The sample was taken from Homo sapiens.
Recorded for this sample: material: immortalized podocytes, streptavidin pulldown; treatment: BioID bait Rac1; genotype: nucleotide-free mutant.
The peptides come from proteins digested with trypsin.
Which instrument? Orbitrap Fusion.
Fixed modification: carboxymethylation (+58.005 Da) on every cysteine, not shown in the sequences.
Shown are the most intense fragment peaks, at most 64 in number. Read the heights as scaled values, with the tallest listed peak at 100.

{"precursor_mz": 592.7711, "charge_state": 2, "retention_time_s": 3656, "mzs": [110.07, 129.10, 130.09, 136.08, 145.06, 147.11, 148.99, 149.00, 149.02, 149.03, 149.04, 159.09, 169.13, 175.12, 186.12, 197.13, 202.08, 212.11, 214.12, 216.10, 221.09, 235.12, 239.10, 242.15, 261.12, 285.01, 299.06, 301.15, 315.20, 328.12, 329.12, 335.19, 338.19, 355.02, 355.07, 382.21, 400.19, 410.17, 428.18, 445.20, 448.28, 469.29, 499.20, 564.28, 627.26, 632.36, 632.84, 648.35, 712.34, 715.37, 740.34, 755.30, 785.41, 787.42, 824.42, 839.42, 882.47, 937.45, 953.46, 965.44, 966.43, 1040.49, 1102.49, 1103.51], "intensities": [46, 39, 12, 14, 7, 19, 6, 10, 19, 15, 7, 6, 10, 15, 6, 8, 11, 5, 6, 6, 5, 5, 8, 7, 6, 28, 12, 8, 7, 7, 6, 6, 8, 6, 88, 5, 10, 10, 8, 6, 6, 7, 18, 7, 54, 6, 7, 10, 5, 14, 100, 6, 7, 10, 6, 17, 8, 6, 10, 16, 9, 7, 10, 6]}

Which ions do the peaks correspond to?
175.12 [y(1)+ +R], 338.19 [y(2)+ +Y], 499.20 [y(3)+ +C], 627.26 [y(4)+ +Q], 740.34 [y(5)+ +I], 839.42 [y(6)+ +V], 953.46 [y(7)+ +N], 1040.49 [y(8)+ +S], 145.06 [b(2)+ +GS], 445.20 [b(5)+ +SNV], 328.12 [b(4)-H2O+], 329.12 [b(4)-NH3+], 428.18 [b(5)-NH3+], 301.15 [internal SNV], 136.08 [Imm-Y]

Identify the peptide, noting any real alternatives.
GSSNVIQCYR [confident]